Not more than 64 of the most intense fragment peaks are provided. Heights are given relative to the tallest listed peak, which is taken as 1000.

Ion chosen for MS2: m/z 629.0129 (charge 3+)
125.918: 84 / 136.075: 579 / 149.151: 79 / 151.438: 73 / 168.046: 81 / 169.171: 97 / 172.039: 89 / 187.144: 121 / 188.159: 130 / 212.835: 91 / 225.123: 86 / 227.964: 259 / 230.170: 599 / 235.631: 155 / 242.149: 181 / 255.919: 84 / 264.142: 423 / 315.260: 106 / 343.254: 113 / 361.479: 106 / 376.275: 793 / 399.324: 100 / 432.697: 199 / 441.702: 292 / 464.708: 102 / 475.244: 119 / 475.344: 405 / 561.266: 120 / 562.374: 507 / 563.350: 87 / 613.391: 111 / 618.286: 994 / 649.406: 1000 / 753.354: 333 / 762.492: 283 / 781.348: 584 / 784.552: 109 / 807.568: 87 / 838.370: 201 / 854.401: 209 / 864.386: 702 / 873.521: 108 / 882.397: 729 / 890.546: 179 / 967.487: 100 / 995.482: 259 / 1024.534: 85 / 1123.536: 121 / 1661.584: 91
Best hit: [+229.1629]-GNC[+57.0215]GYTLQLSSVK[+229.1629]
P(correct): 99%
Mods: a TMT 6/10/11-plex tag on the N-terminus, carbamidomethylation on C3 and a TMT 6/10/11-plex tag on K13; Elemental formula: C76[13C]8H139N19[15N]2O25S; Monoisotopic mass: 1884.0181 Da; Precursor mass error: -0.6 ppm; Share of listed intensity explained: 70%; Order not fixed by the main ion series: G1-C3
Peak assignments:
| m/z | ion |
|---|---|
| 376.275 | y1+ +K[+229.1629] |
| 475.344 | y2+ +V |
| 562.374 | y3+ +S |
| 649.406 | y4+ +S |
| 762.492 | y5+ +L |
| 890.546 | y6+ +Q |
| 561.266 | b3+ +[+229.1629]-GNC[+57.0215] |
| 618.286 | b4+ +G |
| 781.348 | b5+ +Y |
| 882.397 | b6+ +T |
| 995.482 | b7+ +L |
| 1123.536 | b8+ +Q |
| 873.521 | y6-NH3+ |
| 864.386 | b6-H2O+ |
| 753.354 | a5+ |
| 854.401 | a6+ |
| 967.487 | a7+ |
| 242.149 | internal LQ |
| 136.075 | imm Y |
| 230.170 | cleaved tag |

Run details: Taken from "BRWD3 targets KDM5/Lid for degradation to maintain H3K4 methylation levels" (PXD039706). The sample was sourced from Drosophila melanogaster. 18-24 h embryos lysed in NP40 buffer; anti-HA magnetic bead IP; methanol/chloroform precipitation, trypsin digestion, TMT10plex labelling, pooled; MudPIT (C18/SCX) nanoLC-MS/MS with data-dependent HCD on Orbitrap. Recorded for this sample: material: embryos; time: 18-24 h after egg laying; extract: anti-HA immunoprecipitation; mixed conditions: BRWD3-HA IP and Oregon-R control IP, 3 replicates each. For digestion, trypsin was used. Spectra were recorded on Orbitrap Fusion using HCD fragmentation.